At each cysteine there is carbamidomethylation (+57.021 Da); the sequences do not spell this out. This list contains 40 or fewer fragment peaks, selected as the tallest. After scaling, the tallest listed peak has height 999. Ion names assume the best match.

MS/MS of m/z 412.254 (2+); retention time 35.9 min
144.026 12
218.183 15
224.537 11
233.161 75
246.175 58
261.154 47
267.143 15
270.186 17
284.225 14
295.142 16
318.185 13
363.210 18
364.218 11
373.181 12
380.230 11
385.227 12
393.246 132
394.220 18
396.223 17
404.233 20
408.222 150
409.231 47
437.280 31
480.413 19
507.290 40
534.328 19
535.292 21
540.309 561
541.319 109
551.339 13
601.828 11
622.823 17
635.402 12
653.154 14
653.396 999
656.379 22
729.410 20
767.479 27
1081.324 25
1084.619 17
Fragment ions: y(3) +FVK (393.246), y(4) +F (540.309), y(5) +L (653.396), internal FF (295.142)
Best hit: GLLFFVK
How sure: 0.65
Neutral mass: 822.493 Da

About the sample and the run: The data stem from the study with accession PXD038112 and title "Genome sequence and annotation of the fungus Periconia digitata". Species: Periconia digitata. The sample: strain: Y3 (CNCM I-4278); material: mycelium. The proteins were cleaved with trypsin. Analysis was carried out on timsTOF Pro.